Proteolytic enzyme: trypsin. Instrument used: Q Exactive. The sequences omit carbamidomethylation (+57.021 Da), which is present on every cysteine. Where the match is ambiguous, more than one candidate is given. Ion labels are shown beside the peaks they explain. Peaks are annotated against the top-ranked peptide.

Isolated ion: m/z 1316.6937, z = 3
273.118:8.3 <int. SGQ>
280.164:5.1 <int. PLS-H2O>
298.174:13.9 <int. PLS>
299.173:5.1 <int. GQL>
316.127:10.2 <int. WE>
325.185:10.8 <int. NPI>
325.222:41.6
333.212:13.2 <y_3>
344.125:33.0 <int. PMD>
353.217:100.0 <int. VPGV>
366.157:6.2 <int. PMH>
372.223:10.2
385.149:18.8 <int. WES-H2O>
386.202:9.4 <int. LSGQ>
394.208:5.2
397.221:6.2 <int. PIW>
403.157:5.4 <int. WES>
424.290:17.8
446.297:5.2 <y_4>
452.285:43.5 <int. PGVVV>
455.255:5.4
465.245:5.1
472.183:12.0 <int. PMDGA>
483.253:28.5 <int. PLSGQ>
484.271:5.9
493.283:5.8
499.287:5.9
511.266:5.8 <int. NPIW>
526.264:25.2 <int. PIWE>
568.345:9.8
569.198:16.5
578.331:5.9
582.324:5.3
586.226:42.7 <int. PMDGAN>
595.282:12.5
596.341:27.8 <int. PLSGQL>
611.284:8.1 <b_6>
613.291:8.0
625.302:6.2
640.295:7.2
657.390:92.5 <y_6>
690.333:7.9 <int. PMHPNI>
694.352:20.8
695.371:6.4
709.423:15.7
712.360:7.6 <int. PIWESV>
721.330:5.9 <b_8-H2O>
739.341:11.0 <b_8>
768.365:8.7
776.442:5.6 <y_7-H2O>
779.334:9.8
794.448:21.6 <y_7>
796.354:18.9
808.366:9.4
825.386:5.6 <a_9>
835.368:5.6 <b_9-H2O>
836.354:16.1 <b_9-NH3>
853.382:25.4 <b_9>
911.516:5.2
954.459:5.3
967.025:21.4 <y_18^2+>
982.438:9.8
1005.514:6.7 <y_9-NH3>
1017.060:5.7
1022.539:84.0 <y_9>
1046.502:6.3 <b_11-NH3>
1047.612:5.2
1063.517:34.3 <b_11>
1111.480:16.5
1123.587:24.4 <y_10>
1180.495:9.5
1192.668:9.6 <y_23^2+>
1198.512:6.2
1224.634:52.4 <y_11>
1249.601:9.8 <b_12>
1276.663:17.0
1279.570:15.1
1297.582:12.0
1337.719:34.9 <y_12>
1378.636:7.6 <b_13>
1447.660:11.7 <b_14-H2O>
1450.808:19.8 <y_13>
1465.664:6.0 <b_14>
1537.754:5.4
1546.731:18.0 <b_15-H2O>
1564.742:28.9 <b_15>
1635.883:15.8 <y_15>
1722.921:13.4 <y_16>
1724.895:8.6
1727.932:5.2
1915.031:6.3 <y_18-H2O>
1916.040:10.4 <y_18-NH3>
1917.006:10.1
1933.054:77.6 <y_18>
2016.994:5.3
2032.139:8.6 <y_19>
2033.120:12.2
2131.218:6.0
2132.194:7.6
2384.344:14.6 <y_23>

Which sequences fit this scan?
GPIPMDGANPIWESVPGVVVPLSGQLITTPMHPNISVK
Confidence: 99%

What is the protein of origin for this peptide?
Putative Nitrite oxidoreductase, membrane subunit (NITMOv2_3624, A0A0K2GGE5), residues 48 to 85.

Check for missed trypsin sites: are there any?
Missed sites: 0.